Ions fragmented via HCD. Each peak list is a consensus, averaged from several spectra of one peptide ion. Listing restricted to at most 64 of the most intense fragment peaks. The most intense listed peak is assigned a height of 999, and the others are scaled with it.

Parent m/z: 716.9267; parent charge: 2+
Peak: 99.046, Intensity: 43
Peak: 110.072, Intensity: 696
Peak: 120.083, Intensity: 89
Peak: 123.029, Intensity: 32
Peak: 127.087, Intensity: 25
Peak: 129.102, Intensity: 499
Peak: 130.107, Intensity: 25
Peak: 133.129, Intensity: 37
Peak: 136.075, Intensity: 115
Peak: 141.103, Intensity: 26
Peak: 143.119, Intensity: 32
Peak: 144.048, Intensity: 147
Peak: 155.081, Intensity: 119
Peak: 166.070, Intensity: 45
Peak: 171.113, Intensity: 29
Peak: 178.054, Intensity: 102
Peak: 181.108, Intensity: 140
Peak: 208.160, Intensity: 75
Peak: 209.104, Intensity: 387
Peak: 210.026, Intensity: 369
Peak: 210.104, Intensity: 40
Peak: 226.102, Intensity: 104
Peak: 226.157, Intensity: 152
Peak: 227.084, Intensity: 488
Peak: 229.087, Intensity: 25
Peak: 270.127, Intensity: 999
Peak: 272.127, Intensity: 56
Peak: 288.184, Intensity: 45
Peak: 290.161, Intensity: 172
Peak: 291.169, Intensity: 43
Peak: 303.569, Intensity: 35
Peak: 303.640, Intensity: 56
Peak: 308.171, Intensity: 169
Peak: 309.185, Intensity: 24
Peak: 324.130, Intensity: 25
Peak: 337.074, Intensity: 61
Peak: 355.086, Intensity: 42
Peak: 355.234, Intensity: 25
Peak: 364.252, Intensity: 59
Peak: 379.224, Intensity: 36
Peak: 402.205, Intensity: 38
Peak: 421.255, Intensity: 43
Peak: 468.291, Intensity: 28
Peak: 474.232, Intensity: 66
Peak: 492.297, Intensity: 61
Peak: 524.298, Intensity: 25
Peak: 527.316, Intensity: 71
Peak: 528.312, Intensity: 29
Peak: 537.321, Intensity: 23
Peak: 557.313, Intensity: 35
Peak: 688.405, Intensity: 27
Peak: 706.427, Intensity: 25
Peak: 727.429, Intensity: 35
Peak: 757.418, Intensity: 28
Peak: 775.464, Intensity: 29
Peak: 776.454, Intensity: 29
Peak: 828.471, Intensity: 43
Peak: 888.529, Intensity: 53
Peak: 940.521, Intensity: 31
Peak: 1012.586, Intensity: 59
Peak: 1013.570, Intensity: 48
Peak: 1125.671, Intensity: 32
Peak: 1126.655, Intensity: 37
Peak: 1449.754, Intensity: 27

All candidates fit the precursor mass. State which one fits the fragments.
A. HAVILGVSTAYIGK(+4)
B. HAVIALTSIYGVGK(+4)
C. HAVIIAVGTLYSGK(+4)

HAVIALTSIYGVGK(+4), choice B. Matched b and y ions by option: 6 for A, 13 for B and 7 for C.

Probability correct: 0.99
Annotated peaks: 110.07 is imm. H, 133.13 is y1-H2O, 136.08 is imm. Y, 181.11 is a2, 208.16 is y2, 209.10 is b2, 210.10 is b2 iso1, 290.16 is b3-H2O, 291.17 is b3-H2O iso1, 308.17 is b3, 355.23 is int. AVIA, 364.25 is y4, 421.26 is b4, 492.30 is b5, 527.32 is y5, 528.31 is y5 iso1, 688.41 is b7-H2O, 706.43 is b7, 727.43 is y7, 775.46 is b8-H2O, 776.45 is b8-H2O iso1, 828.47 is y8, 888.53 is b9-H2O, 1012.59 is y10, 1125.67 is y11, 1126.66 is b11